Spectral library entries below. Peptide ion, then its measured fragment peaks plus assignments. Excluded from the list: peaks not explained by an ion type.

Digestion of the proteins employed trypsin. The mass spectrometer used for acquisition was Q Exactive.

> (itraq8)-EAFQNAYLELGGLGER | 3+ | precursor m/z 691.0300
101.071 110 immonium Q
112.087 72 immonium R-NH3
136.075 999 immonium Y
158.092 164 y1-NH3
175.119 331 y1
215.139 123 internal-LE-CO
228.134 57 internal-LGG
243.108 108 internal-QN
243.133 126 internal-LE
276.134 65 internal-FQ
305.209 68 whole tag
344.153 99 y3-NH3
361.182 126 y3
434.251 492 b1
505.289 636 b2
531.287 151 y5
588.308 682 y6
624.364 94 a3
652.357 349 b3
701.392 471 y7
780.415 240 b4
812.423 69 y8-H2O
830.435 415 y8
894.459 281 b5
937.497 67 a6
943.520 400 y9
965.496 499 b6
1106.582 155 y10
1128.566 112 b7
ID confidence: very high